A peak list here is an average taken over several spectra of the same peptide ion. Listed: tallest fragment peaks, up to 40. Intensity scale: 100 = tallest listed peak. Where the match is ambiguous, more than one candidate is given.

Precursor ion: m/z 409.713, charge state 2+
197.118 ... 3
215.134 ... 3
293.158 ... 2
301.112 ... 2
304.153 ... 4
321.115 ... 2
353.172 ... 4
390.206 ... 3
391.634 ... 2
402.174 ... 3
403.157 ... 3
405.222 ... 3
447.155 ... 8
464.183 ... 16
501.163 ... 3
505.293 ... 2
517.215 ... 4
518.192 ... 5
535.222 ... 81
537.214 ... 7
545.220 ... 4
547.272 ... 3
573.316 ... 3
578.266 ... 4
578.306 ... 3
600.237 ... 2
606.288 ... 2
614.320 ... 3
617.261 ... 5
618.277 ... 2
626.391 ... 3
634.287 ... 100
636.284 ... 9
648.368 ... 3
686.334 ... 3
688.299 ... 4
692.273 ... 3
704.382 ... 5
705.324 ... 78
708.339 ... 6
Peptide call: LAVAC(+57.02)ER
Chance of being right: 99%
Elemental formula: C33H59N11O11S
Monoisotopic mass: 817.4116 Da
Residues whose order the peaks leave open: E6-R7
Annotated peaks: 304.153 [y2] | 464.183 [y3] | 535.222 [y4] | 634.287 [y5] | 705.324 [y6] | 353.172 [y6 2+] | 447.155 [y3-NH3] | 517.215 [y4-H2O] | 518.192 [y4-NH3] | 617.261 [y5-NH3] | 688.299 [y6-NH3] | 402.174 [int. AVAC(+57.02)]

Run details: Biological source: Zea mays. Fragmentation technique: CID.